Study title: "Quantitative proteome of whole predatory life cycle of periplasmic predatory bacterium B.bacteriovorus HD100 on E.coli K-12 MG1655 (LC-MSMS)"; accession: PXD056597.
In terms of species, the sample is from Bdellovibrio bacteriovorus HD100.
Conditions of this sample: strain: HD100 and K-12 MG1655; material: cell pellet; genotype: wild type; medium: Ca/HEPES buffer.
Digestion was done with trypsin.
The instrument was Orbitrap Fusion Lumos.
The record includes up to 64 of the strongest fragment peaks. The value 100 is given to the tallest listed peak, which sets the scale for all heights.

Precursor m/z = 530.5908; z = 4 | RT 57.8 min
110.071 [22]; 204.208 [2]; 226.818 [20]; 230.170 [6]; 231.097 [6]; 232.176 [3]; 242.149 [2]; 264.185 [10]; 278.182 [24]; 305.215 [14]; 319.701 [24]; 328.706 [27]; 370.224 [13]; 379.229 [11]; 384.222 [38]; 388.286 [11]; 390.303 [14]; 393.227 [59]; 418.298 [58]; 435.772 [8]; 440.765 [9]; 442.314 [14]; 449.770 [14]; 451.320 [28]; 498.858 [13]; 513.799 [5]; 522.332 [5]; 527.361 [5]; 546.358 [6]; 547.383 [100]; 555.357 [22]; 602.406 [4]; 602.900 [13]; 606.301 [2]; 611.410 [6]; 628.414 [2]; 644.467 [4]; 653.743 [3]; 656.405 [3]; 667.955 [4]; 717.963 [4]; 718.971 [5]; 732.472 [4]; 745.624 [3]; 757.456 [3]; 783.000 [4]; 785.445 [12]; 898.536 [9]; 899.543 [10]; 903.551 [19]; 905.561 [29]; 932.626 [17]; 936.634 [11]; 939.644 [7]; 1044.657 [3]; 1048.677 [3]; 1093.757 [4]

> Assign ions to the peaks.
| m/z | ion |
|---|---|
| 451.32 | y_1 |
| 442.31 | y_2^2+ |
| 498.86 | y_3^2+ |
| 1093.76 | y_4 |
| 547.38 | y_4^2+ |
| 611.41 | y_5^2+ |
| 667.96 | y_6^2+ |
| 732.47 | y_7^2+ |
| 783.00 | y_8^2+ |
| 522.33 | y_8^3+ |
| 418.30 | b_1 |
| 555.36 | b_2 |
| 278.18 | b_2^2+ |
| 656.41 | b_3 |
| 328.71 | b_3^2+ |
| 785.45 | b_4 |
| 393.23 | b_4^2+ |
| 898.54 | b_5 |
| 449.77 | b_5^2+ |
| 513.80 | b_6^2+ |
| 602.90 | y_5-17^2+ |
| 319.70 | b_3-18^2+ |
| 384.22 | b_4-18^2+ |
| 440.77 | b_5-18^2+ |
| 390.30 | a_1 |
| 527.36 | a_2 |
| 628.41 | a_3 |
| 757.46 | a_4 |
| 231.10 | TE internal |
| 242.15 | LQ internal |
| 110.07 | imm(H) |
| 305.22 | intact tag |

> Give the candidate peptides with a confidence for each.
1. [+304.2071]-LHTELQPLK[+304.2071]K[+304.2071] - very strong, 99%

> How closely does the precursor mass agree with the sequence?
The calculated m/z equals 530.5909; accordingly, the error equals -0.3 ppm.

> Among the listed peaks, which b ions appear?
b1, b2, b3, b4, b5 and b6.